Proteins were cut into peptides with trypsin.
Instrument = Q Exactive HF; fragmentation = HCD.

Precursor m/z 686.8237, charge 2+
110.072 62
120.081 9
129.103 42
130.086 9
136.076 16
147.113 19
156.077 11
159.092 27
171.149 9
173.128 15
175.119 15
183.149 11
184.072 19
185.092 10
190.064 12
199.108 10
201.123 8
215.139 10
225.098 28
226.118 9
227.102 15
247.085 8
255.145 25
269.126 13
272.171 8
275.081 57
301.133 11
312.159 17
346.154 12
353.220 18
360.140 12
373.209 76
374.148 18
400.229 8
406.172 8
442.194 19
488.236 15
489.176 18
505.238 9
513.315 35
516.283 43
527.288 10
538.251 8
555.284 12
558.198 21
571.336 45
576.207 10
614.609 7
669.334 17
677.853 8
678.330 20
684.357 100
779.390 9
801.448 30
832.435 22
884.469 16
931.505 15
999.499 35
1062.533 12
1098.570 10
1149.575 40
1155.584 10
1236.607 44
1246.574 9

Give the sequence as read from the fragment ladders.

With m/z 686.8237 and charge 2+, the precursor has a neutral mass of 1371.633 Da.

Beginning at water plus a proton (19.018), read the y ions from the C-terminus:
y1 147.113: +128.095 = K
y3 373.209: +226.096 = a gap (could be E + P, in either order)
y4 488.236: +115.027 = D
y6 684.357: +196.121 = a gap (could be P + V, in either order)
y8 884.469: +200.112 = a gap (could be L/I + S, or T + V, in either order)
y9 999.499: +115.030 = D
y10 1098.570: +99.071 = V
y11 1155.584: +57.014 = G
Subtracting the last y ion from MH+: 217.06 = C(+57.02) with the terminal +57.02

b ladder, starting at 1.007 for a proton, read from the N-terminus:
b2 275.081: +274.074 = a gap (could be C(+57.02) + N, in either order)
b3 374.148: +99.067 = V
b4 489.176: +115.028 = D
b5 576.207: +87.031 = S

From b 576.207, y 684.357 and the neutral mass: 113.08 = L/I

Partial sequence: (+57.02)-C(+57.02)GVDSL[196.121 Da]D[226.096 Da]K. Any L could be I.

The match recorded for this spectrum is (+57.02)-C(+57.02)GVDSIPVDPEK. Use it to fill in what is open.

196.121 = PV (calculated 196.121)
226.096 = PE (calculated 226.095)
Calculated mass 1371.634 Da; observed 1371.633 Da.

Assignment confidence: 90%
Peaks accounted for:
mz,ion
129.103,y1-H2O+
130.086,y1-NH3+
147.113,y1+
190.064,a1+
247.085,a2+
275.081,b2+
346.154,a3+
373.209,y3+
374.148,b3+
488.236,y4+
489.176,b4+
538.251,int PVDPE
558.198,b5-H2O+
576.207,b5+
684.357,y6+
884.469,y8+
999.499,y9+
1098.570,y10+
1155.584,y11+